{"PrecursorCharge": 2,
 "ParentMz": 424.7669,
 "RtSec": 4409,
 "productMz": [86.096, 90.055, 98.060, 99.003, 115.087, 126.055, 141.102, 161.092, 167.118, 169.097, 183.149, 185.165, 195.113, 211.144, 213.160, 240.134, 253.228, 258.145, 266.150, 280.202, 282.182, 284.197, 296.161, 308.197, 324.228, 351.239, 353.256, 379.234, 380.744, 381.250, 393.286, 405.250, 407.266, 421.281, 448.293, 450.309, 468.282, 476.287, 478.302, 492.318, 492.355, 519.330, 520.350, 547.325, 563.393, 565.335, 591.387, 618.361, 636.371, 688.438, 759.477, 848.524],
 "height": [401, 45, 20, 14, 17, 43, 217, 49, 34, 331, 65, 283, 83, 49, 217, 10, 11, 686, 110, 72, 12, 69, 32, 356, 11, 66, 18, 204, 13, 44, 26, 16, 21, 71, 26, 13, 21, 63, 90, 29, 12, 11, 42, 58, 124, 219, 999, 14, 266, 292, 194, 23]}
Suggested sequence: LVAPPLPAA (very strong, 99%)
Modified residues: none
Chemical formula: C41H69N9O10
Calculated monoisotopic mass: 847.5167 Da
Bond coverage: 7 of 8
Protein: BOS complex subunit NCLN (NCLN, Q969V3)
Protein's organism: Homo sapiens
Observed mass: 847.519 Da
Residues whose order the peaks leave open: L1-V2
Fragment annotation:
mz,ion
86.096,Imm-L/I
90.055,y1
141.102,internal AP-CO
161.092,y2
167.118,internal PP-CO
169.097,internal AP
183.149,internal PL-CO
185.165,a2
195.113,internal PP
211.144,internal PL
213.160,b2
240.134,y3-H2O
258.145,y3
266.150,internal APP
282.182,internal LPA
284.197,b3
308.197,internal PPL
353.256,a4
379.234,internal APPL
381.250,b4
405.250,internal PPLP
450.309,a5
468.282,y5
476.287,internal PPLPA
478.302,b5
563.393,a6
565.335,y6
591.387,b6
636.371,y7
688.438,b7
759.477,b8
848.524,precursor

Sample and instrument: Taxon: Homo sapiens. Experimental condition: run type: fraction series; strain: SK-N-MC expressing HLA-A*02:01; material: cells; health: Ewing sarcoma; treatment: untreated; extract: HLA class I peptides (bb7.2 immunoprecipitation); fraction: 9. No enzymatic digestion preceded the measurement of these peptides. Measured on Orbitrap Fusion.